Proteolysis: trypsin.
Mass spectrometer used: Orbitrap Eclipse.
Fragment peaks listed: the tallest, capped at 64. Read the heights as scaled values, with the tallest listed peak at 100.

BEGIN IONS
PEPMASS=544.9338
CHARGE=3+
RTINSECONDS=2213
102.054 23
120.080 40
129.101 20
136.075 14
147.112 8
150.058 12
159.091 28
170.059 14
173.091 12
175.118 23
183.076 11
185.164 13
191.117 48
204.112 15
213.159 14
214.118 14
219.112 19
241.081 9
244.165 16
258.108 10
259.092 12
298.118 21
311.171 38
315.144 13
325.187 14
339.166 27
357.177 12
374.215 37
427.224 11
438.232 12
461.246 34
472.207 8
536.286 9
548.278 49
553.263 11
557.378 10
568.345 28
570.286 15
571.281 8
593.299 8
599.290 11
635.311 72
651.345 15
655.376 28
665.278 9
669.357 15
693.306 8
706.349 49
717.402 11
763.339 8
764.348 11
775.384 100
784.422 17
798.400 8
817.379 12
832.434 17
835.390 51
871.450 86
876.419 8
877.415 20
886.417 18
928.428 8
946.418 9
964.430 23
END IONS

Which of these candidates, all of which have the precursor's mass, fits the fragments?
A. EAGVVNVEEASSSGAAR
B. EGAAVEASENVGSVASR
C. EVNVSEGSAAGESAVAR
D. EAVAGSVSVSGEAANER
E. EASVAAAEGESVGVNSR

The answer is A.

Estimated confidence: 99%
Assignments:
a1	102.054
a2	173.091
y1	175.118
b2-H2O	183.076
b3	258.108
b4-H2O	339.166
b4	357.177
y4	374.215
b5-H2O	438.232
y5	461.246
internal NVEE	472.207
y6	548.278
b6-NH3	553.263
b6	570.286
y7	635.311
b7-H2O	651.345
b7	669.357
y8	706.349
b8	798.400
y9-H2O	817.379
y9	835.390
y10-H2O	946.418
y10	964.430
Probable second peptide in the scan: AFSESPLNPK, 2+, precursor 545.28. Ions: y1 147.112, b2 219.112, y2 244.165, y5 568.345, y6 655.376, y7 784.422, y8 871.450